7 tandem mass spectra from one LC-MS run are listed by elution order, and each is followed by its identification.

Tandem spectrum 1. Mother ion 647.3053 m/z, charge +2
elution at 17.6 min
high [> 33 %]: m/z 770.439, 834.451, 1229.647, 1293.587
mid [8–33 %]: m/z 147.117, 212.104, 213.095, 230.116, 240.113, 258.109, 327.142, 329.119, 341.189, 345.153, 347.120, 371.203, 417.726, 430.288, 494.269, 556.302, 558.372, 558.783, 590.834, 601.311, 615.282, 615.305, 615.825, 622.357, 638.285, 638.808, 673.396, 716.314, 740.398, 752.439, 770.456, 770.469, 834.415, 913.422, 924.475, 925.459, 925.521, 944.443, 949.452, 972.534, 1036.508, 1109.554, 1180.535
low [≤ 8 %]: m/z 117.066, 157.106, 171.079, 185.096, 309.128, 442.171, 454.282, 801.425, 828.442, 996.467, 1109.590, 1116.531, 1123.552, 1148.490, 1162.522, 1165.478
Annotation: 147.12 (y1+); 494.27 (y4+); 622.36 (y5+); 834.45 (y7+); 417.73 (y7++); 949.45 (y8+); 1036.51 (y9+); 1123.55 (y10+); 1180.54 (y11+); 171.08 (b2+); 258.11 (b3+); 345.15 (b4+); 913.42 (b9+); 558.37 (y5-CH4SO+); 673.40 (y6-CH4SO+); 770.46 (y7-CH4SO+); 1162.52 (y11-H2O+); 327.14 (b4-H2O+); 442.17 (b5-H2O+); 996.47 (b10-CH4SO+); 230.12 (a3+); 615.31 (prec-CH4SO++); 638.29 (prec-H2O++); 638.81 (prec-NH3++); 341.19 (internal PDK); 347.12 (internal GSSD); 601.31 (internal PDKLM(ox))
Interpretation: (ac)-AGSSDPDKLM(ox)SK
Chance of being right: 99%

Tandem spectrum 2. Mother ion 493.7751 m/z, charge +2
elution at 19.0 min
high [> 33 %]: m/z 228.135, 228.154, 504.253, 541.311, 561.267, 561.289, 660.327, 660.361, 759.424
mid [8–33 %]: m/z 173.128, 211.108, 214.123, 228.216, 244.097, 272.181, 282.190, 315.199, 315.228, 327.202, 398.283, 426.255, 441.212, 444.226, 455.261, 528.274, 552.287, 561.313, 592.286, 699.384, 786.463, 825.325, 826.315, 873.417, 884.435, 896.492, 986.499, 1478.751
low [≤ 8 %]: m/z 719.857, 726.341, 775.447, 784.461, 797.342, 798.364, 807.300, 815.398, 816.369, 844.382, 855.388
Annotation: 504.25 (y5+); 561.27 (y6+); 660.33 (y7+); 759.42 (y8+); 228.14 (b2+); 327.20 (b3+); 426.26 (b4+); 211.11 (b2-NH3+)
Interpretation: INVVGASNGR
Chance of being right: 90%

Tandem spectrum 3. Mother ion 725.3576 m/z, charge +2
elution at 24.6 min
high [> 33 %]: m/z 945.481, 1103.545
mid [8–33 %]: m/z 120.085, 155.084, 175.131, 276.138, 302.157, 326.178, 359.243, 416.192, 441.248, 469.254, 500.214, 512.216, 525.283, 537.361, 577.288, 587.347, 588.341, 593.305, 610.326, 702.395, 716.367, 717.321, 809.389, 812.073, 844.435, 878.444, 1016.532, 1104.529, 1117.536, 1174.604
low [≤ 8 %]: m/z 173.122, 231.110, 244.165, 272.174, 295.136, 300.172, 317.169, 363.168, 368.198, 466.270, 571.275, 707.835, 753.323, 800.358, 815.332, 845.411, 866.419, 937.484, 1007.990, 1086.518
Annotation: 359.24 (y3+); 587.35 (y5+); 716.37 (y6+); 844.44 (y7+); 945.48 (y8+); 1016.53 (y9+); 1103.55 (y10+); 1174.60 (y11+); 276.14 (b3+); 1086.52 (y10-NH3+); 416.19 (b5-H2O+); 717.32 (b8-NH3+); 845.41 (b9-H2O+); 363.17 (internal GFAS); 120.09 (immonium F)
Interpretation: AGFASATQENNAIR
Chance of being right: 99%

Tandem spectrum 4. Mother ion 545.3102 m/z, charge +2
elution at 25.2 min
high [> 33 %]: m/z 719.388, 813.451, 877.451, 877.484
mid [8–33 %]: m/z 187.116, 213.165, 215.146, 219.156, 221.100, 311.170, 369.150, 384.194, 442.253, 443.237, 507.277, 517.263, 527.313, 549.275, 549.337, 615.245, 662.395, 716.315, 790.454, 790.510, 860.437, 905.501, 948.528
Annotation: 549.28 (y4+); 719.39 (y6+); 790.45 (y7+); 877.45 (y8+); 213.17 (b2+); 813.45 (y8-CH4SO+); 860.44 (y8-NH3+)
Interpretation: LVSAGIVQM(ox)R
Chance of being right: 90%

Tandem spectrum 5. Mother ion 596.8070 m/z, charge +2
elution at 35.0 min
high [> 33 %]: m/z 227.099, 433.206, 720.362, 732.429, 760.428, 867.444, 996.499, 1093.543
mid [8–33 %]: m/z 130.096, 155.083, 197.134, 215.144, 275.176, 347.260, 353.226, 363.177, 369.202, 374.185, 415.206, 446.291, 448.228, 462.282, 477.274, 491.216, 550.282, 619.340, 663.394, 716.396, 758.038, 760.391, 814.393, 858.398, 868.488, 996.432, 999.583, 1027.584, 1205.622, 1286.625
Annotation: 275.18 (y2+); 477.27 (y4+); 720.36 (y6+); 867.44 (y7+); 996.50 (y8+); 1093.54 (y9+); 197.13 (b2+)
Interpretation: VPEFGWTTQK
Chance of being right: 99%

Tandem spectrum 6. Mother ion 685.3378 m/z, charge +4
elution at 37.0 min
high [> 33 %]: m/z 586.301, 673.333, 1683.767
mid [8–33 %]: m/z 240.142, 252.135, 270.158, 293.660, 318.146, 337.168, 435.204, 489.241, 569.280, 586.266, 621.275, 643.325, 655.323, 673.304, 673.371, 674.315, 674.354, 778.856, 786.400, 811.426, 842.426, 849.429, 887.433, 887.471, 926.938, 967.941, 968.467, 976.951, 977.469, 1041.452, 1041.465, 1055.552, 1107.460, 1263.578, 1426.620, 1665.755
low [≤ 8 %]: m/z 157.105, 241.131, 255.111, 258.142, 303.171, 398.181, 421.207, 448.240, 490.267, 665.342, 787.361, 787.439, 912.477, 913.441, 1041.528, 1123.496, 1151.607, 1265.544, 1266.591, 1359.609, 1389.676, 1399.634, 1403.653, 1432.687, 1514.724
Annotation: 303.17 (y2+); 489.24 (y4+); 586.30 (y5+); 293.66 (y5++); 673.33 (y6+); 337.17 (y6++); 786.40 (y7+); 887.47 (y8+); 1055.55 (y10+); 849.43 (y15++); 258.14 (b2+); 421.21 (b3+); 1041.45 (b9+); 1683.77 (b14+); 976.95 (b17++); 157.11 (y1-H2O+); 569.28 (y5-NH3+); 655.32 (y6-H2O+); 240.14 (b2-H2O+); 674.32 (b6-H2O+); 1665.76 (b14-H2O+); 967.94 (b17-H2O++); 968.47 (b17-NH3++); 913.44 (prec+++); 643.33 (internal PNRFQ); 977.47 (b17++ M+1)
Interpretation: EKYGVDSFDPNRFQPATISPGEQR
Chance of being right: 90%

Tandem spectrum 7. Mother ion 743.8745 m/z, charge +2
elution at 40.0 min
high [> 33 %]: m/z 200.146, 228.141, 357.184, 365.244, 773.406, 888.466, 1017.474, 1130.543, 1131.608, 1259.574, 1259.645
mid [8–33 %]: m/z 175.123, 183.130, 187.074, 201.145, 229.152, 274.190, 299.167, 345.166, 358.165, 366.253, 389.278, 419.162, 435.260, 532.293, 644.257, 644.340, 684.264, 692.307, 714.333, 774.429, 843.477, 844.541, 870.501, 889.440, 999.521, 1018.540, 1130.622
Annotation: 175.12 (y1+); 274.19 (y2+); 773.41 (y6+); 888.47 (y7+); 1017.47 (y8+); 1130.54 (y9+); 1259.65 (y10+); 228.14 (b2+); 357.18 (b3+); 714.33 (b6+); 999.52 (y8-H2O+); 200.15 (a2+); 358.17 (internal LED); 201.15 (a2+ M+1)
Interpretation: NIELEDELQEVR
Chance of being right: 99%

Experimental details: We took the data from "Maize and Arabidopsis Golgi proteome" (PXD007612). Species in the dataset: Arabidopsis thaliana and Zea mays. Sucrose-gradient flotation centrifugation of membranes, optional free-flow electrophoresis fractionation, acetone precipitation, overnight trypsin digestion; nanoLC on C18 ChromXP trap and analytical columns (120 min) coupled to a TripleTOF 5600 plus. The proteins had been digested by trypsin. Analysis was carried out on TripleTOF 5600.